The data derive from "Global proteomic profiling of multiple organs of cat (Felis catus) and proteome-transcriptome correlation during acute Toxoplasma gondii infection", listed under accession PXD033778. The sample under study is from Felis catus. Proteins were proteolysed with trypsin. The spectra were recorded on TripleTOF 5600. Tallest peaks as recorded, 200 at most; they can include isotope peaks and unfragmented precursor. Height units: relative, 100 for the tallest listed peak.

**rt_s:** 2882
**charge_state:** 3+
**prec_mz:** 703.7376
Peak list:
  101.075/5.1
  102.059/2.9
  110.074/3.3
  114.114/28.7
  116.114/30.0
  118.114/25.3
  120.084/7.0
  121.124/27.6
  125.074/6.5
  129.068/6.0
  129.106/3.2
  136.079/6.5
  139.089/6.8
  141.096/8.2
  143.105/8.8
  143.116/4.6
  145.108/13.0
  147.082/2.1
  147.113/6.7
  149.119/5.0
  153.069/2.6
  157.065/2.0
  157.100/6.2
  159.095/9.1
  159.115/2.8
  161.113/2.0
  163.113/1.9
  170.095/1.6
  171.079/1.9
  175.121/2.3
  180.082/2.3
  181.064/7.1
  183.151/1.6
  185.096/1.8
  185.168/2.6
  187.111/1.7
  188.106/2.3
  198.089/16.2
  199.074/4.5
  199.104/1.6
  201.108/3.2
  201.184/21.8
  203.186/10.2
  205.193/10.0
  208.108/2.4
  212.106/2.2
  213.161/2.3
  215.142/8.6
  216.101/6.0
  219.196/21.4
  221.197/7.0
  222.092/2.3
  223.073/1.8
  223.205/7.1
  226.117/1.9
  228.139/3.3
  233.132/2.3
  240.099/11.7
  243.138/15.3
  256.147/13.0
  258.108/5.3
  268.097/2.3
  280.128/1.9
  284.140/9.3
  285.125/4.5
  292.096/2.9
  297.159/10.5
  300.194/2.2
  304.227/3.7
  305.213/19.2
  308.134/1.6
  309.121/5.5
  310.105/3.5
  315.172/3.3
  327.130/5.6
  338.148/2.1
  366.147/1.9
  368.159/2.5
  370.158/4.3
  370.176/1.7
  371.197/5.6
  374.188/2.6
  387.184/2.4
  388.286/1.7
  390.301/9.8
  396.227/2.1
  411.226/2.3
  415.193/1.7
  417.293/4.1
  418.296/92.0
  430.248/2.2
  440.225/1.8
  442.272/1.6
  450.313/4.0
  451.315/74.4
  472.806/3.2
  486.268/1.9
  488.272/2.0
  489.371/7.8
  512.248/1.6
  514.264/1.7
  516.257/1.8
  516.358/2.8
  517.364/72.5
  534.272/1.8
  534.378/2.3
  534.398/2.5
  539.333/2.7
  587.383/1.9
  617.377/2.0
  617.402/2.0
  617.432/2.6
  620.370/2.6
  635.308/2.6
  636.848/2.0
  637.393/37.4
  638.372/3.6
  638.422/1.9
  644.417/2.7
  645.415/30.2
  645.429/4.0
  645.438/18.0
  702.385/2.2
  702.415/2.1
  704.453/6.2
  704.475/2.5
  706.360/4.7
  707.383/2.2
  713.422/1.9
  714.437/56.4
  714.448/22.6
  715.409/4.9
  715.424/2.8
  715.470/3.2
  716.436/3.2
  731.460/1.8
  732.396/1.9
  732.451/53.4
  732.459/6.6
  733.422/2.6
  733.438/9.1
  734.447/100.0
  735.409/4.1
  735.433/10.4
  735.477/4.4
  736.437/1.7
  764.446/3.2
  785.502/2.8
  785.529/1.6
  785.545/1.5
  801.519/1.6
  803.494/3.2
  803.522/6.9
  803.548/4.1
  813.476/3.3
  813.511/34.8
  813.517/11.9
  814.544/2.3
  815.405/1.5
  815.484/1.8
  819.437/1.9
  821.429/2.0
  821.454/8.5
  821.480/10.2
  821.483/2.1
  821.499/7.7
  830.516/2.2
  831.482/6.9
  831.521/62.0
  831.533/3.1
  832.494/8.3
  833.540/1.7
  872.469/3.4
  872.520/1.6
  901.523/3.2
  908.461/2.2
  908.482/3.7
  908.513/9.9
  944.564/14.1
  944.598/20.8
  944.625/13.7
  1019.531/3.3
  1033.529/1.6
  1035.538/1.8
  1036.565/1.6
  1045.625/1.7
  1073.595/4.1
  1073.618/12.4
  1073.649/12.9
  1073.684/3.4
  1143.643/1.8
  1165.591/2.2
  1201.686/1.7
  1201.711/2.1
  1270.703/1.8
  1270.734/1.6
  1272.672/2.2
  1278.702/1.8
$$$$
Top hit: (itraq8)-LVQSVLEQSSPWK(itraq8)
Assignment confidence: 0.99
Alternatives: none
Mods: an iTRAQ 8-plex tag on the N-terminus and an iTRAQ 8-plex tag on K13; Theoretical neutral mass: 2108.2091 Da; Precursor mass error: -8.6 ppm; Matched intensity: 46%; Bonds covered: 12 of 12; Source protein: Gasdermin D (GSDMD, A0ABI7VV25); Species: Felis catus; Observed mass: 2108.191 Da; Order not shown by the fragments: none
Peaks accounted for: 114.114 (reporter), 116.114 (reporter), 118.114 (reporter), 213.161 (int VL), 240.099 (int EQ-H2O), 258.108 (int EQ), 284.140 (int PW), 300.194 (int SVL), 305.213 (whole tag), 390.301 (a1), 418.296 (b1), 451.315 (y1), 489.371 (a2), 517.364 (b2), 617.432 (a3), 620.370 (y2-NH3), 637.393 (y2), 645.429 (b3), 714.448 (b4-H2O), 715.424 (b4-NH3), 716.436 (y3-H2O), 732.459 (b4), 734.447 (y3), 803.522 (a5), 813.511 (b5-H2O), 821.480 (y4), 831.521 (b5), 908.513 (y5), 944.598 (b6), 1036.565 (y6), 1073.649 (b7), 1201.711 (b8), 1270.734 (b9-H2O), 1278.702 (y8)